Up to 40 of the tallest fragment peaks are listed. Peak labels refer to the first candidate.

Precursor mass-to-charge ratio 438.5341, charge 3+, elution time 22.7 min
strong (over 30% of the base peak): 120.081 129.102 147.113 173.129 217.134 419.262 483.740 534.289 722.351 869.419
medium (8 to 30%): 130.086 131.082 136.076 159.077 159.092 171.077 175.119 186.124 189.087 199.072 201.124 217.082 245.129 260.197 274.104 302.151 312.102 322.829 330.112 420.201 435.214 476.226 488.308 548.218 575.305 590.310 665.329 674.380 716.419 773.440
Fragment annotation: immonium F 120.081 | y(1)-H2O 129.102 | y(1)-NH3 130.086 | y(1) 147.113 | internal-GK 186.124 | a(2) 189.087 | b(2)-H2O 199.072 | b(2) 217.082 | internal-PF-CO 217.134 | internal-PF 245.129 | internal-PFG 302.151 | y(9)(3+) 322.829 | b(3)-H2O 330.112 | y(4) 419.262 | y(8)(2+) 435.214 | y(9)(2+) 483.740 | y(5) 534.289 | internal-PFGMD 548.218 | y(6) 665.329 | y(7) 722.351 | y(8) 869.419
Putative peptide: ESMPFGMDSGKK [99%]
Formula: C55H88N14O19S2
Theoretical neutral mass: 1312.5792 Da
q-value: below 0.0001
Observed mass: 1312.580 Da
Stretches of unproven order: E1-S2, S9-K11

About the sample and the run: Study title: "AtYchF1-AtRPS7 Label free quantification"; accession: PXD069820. The sample derives from Arabidopsis thaliana. Sample details: material: whole seedlings; time: 11 days old. Proteins were proteolysed with trypsin. The spectra come from Orbitrap Fusion Lumos, and fragmentation was by HCD.